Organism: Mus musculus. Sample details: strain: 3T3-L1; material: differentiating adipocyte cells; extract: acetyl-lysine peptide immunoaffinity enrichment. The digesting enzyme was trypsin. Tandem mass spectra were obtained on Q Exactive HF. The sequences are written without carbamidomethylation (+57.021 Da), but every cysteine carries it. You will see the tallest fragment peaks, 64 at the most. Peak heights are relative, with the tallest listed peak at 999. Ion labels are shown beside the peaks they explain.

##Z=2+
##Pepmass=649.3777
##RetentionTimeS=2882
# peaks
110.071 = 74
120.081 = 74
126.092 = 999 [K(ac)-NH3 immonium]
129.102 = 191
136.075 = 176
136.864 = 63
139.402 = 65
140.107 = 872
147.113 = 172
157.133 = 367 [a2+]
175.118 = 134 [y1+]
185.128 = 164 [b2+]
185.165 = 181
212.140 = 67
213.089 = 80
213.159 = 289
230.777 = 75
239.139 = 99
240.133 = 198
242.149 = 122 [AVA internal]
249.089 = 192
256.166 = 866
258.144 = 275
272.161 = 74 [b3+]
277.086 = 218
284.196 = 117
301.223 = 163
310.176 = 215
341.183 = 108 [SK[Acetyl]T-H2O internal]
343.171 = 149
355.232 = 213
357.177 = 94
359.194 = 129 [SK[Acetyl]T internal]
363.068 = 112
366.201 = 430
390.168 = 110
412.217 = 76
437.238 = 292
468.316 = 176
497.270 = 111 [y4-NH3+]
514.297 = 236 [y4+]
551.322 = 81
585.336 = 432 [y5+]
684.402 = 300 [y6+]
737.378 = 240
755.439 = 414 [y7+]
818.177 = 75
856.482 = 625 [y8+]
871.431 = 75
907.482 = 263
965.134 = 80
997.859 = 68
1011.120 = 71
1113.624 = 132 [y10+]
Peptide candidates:
#1 AISK[Acetyl]TAVAPIER | 99%
Modifications: acetylation on K4
Formula: C57H100N16O18
Precursor mass error: +0.5 ppm
Explained intensity: 37%
From protein: ADP/ATP translocase 2 (Slc25a5, P51881)
Position in protein: 20-31
Organism: Mus musculus
Measured neutral mass: 1296.741 Da
Peptide ends: one end was not made by the enzyme
Residues the ladder does not order: A1-I2, P9-E11